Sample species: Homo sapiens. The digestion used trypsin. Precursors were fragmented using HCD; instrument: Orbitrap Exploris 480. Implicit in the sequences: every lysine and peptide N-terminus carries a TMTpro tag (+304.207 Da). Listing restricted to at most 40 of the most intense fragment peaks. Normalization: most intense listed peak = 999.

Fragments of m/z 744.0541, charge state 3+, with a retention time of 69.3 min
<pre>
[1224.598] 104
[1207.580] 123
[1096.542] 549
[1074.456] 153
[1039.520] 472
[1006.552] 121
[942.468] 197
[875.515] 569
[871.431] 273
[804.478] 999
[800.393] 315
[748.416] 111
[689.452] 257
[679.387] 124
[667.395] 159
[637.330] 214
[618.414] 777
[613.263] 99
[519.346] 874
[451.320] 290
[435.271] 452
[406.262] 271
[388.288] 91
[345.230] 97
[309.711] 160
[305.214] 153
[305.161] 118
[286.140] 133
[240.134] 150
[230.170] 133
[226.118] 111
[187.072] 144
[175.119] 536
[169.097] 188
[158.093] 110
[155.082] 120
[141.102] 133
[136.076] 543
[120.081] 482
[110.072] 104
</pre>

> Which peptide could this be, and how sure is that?
TIVADAMQGPAAYSDLFR [confident, 99%]

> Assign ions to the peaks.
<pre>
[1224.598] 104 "y11"
[1207.580] 123 "y11-NH3"
[1096.542] 549 "y10"
[1074.456] 153 "?"
[1039.520] 472 "y9"
[1006.552] 121 "b7"
[942.468] 197 "y8"
[875.515] 569 "b6"
[871.431] 273 "y7"
[804.478] 999 "b5"
[800.393] 315 "y6"
[748.416] 111 "?"
[689.452] 257 "b4"
[679.387] 124 "?"
[667.395] 159 "?"
[637.330] 214 "y5"
[618.414] 777 "b3"
[613.263] 99 "?"
[519.346] 874 "b2"
[451.320] 290 "?"
[435.271] 452 "y3"
[406.262] 271 "b1"
[388.288] 91 "?"
[345.230] 97 "?"
[309.711] 160 "?"
[305.214] 153 "tag ion"
[305.161] 118 "y2-NH3"
[286.140] 133 "internal VAD"
[240.134] 150 "internal PAA"
[230.170] 133 "?"
[226.118] 111 "internal GPA"
[187.072] 144 "internal AD"
[175.119] 536 "y1"
[169.097] 188 "internal PA"
[158.093] 110 "y1-NH3"
[155.082] 120 "internal GP"
[141.102] 133 "internal PA-CO"
[136.076] 543 "Imm-Y"
[120.081] 482 "Imm-F"
[110.072] 104 "?"
</pre>

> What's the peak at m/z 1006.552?
For m/z 1006.552, the assignment is b7: the first 7 residues (TIVADAM), charge 1+.